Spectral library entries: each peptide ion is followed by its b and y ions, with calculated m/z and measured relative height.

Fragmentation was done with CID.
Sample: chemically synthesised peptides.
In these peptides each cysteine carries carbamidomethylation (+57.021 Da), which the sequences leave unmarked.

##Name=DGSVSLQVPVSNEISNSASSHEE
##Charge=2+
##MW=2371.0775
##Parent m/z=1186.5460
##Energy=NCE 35
#Ion m/z  Relative intensity [%]  annotation
359.156  1  b4
414.162  1  y3
446.188  1  b5
501.194  1  y4
559.272  1  b6
588.226  2  y5
595.252  1  y11²⁺
652.273  1  y12²⁺
659.263  2  y6
687.331  3  b7
746.295  3  y7
786.399  15  b8
793.850  2  y15²⁺
843.384  1  y16²⁺
860.338  3  y8
883.452  1  b9
907.414  2  y17²⁺
947.370  13  y9
963.956  3  y18²⁺
982.520  3  b10
1007.472  7  y19²⁺
1048.498  1  b21²⁺
1057.006  2  y20²⁺
1060.454  5  y10
1069.552  2  b11
1100.522  1  y21²⁺
1113.019  8  b22²⁺
1129.033  13  y22²⁺
1189.497  1  y11
1303.540  3  y12
1312.638  2  b13
1390.572  12  y13
1425.722  6  b14
1489.640  1  y14
1512.754  1  b15
1586.693  100  y15
1626.797  1  b16
1685.761  14  y16
1713.829  1  b17
1784.866  1  b18
1813.820  4  y17
1871.898  1  b19
1926.904  1  y18
1958.930  1  b20

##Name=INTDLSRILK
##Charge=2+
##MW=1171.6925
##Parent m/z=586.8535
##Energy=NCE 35
#Ion m/z  Relative intensity [%]  annotation
228.134  22  b2
260.197  12  y2
308.711  1  y5²⁺
329.182  8  b3
365.253  8  y6²⁺
373.281  6  y3
400.717  12  b7²⁺
422.766  4  y7²⁺
444.209  17  b4
457.259  7  b8²⁺
473.290  54  y8²⁺
513.801  9  b9²⁺
529.382  14  y4
530.311  100  y9²⁺
557.293  5  b5
616.414  39  y5
644.325  2  b6
729.498  60  y6
800.426  29  b7
844.525  40  y7
913.510  55  b8
945.573  75  y8
1026.594  84  b9
1059.616  10  y9

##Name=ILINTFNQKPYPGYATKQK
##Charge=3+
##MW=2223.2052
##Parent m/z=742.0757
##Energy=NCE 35
#Ion m/z  Relative intensity [%]  annotation
227.175  9  b2
275.171  2  y2
288.179  1  y5²⁺
340.259  5  b3
398.222  1  y7²⁺
403.266  1  y3
446.748  21  y8²⁺
454.302  3  b4
504.314  3  y4
528.280  3  y9²⁺
536.811  2  b9²⁺
555.350  6  b5
575.351  9  y5
576.806  15  y10²⁺
585.338  11  b10²⁺
640.854  19  y11²⁺
666.869  100  b11²⁺
702.419  8  b6
704.883  38  y12²⁺
715.396  25  b12²⁺
761.904  22  y13²⁺
795.436  8  y7
816.461  5  b7
825.438  6  b14²⁺
885.962  43  y15²⁺
892.489  27  y8
911.480  3  b16²⁺
944.520  37  b8
975.528  4  b17²⁺
1039.557  10  b18²⁺
1056.068  10  y18²⁺
1072.615  7  b9
1152.605  10  y10
1169.668  4  b10
1332.731  5  b11
1408.758  1  y12
1486.805  1  b13
1720.906  1  b15
1821.953  1  b16

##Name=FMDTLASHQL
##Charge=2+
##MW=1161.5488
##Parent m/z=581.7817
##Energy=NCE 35
#Ion m/z  Relative intensity [%]  annotation
260.160  5  y2
278.148  1  y5²⁺
279.116  22  b2
334.690  1  y6²⁺
385.214  1  y7²⁺
394.143  22  b3
397.219  20  y3
442.727  1  y8²⁺
452.205  2  b8²⁺
484.251  50  y4
495.191  17  b4
508.247  4  y9²⁺
516.234  22  b9²⁺
555.289  100  y5
608.275  40  b5
668.373  27  y6
679.312  24  b6
766.344  8  b7
769.420  21  y7
884.447  87  y8
903.403  10  b8
1015.488  4  y9
1031.462  4  b9

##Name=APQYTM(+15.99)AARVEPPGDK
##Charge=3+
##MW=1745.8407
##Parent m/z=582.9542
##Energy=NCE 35
#Ion m/z  Relative intensity [%]  annotation
169.097  2  b2
257.137  1  y5²⁺
262.140  1  y2
297.156  3  b3
319.161  1  y3
321.658  1  y6²⁺
371.193  1  y7²⁺
416.214  2  y4
449.243  3  y8²⁺
460.219  6  b4
484.762  5  y9²⁺
503.742  3  b9²⁺
513.267  19  y5
593.798  9  y11²⁺
617.798  16  b11²⁺
642.309  2  y6
644.322  37  y12²⁺
666.324  1  b12²⁺
708.302  1  b6
714.851  1  b13²⁺
725.853  89  y13²⁺
741.378  4  y7
779.339  3  b7
789.883  100  y14²⁺
800.875  6  b15²⁺
838.409  4  y15²⁺
850.376  1  b8
897.479  1  y8
968.516  1  y9
1006.477  1  b9
1039.553  1  y10
1105.546  1  b10
1234.589  3  b11

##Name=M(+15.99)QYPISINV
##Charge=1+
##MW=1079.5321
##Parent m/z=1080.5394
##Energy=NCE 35
#Ion m/z  Relative intensity [%]  annotation
345.213  1  y3
432.245  2  y4
439.165  31  b3
536.217  1  b4
545.329  1  y5
642.382  100  y6
649.301  41  b5
736.333  12  b6
805.445  36  y7
849.417  83  b7
933.504  1  y8
963.460  26  b8

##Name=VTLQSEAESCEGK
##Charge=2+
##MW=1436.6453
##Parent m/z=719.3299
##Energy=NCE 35
#Ion m/z  Relative intensity [%]  annotation
204.134  1  y2
314.207  1  b3
333.177  6  y3
355.145  2  y6²⁺
442.266  19  b4
455.185  1  y8²⁺
493.208  21  y4
529.298  8  b5
562.730  16  y10²⁺
580.240  50  y5
619.272  52  y11²⁺
658.341  16  b6
669.796  12  y12²⁺
709.282  52  y6
729.378  4  b7
780.319  59  y7
858.420  19  b8
909.362  35  y8
945.452  6  b9
996.394  100  y9
1105.483  5  b10
1124.452  36  y10
1234.526  14  b11
1237.536  16  y11
1291.547  9  b12
1338.584  1  y12

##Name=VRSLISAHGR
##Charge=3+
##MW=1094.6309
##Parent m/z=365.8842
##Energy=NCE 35
#Ion m/z  Relative intensity [%]  annotation
116.574  1  y2²⁺
172.108  2  b3²⁺
175.119  12  y1
185.103  75  y3²⁺
220.622  23  y4²⁺
228.650  3  b4²⁺
232.140  56  y2
256.177  3  b2
264.138  62  y5²⁺
285.192  7  b5²⁺
320.680  9  y6²⁺
328.708  19  b6²⁺
343.209  4  b3
369.199  24  y3
377.222  1  y7²⁺
420.738  6  y8²⁺
432.756  18  b8²⁺
440.236  44  y4
456.293  100  b4
461.267  3  b9²⁺
498.789  2  y9²⁺
527.268  100  y5
569.377  47  b5
640.353  3  y6
656.409  17  b6
727.446  25  b7
753.437  1  y7
864.505  1  b8